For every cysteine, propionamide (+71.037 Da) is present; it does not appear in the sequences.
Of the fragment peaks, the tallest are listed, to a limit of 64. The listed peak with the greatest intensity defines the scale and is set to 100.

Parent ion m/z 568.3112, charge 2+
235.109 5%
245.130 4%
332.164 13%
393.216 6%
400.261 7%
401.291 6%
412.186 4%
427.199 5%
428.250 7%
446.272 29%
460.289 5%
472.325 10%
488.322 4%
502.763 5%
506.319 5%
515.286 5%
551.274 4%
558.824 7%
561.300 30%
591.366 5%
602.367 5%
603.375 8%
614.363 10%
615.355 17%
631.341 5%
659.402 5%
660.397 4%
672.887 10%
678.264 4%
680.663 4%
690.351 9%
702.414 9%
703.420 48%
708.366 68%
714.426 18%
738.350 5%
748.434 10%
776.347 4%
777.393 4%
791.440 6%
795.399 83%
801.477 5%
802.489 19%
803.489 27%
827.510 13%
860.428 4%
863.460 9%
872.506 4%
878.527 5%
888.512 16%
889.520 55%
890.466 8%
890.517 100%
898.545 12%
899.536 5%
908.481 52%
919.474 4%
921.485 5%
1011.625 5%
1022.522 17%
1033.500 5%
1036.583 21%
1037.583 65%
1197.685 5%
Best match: LNLSFDTGLR - 99%
Mods: none | Error: +4.0 ppm | Cleavages seen: 6 of 9 | Protein: Kinesin-associated protein 3 (KIFAP3, Q92845) | Organism: Homo sapiens | Observed mass: 1134.608 Da | Peptide ends: one end was not made by the enzyme | Order taken from the database: T7-R10
Fragment ions: 795.399: y7, 708.366: y6, 908.481: y8, 561.300: y5, 446.272: y4, 1022.522: y9, 690.351: b6, 890.466: y8-H2O, 428.250: b4, 502.763: y9-H2O^2, 777.393: y7-H2O

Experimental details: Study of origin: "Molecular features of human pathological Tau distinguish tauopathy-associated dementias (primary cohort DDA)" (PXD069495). organism=Homo sapiens. Conditions of this sample: material: cerebral cortex; clinical group: chronic traumatic encephalopathy; extract: sarkosyl-insoluble fraction. The sample was digested using trypsin. Data were collected on timsTOF Pro.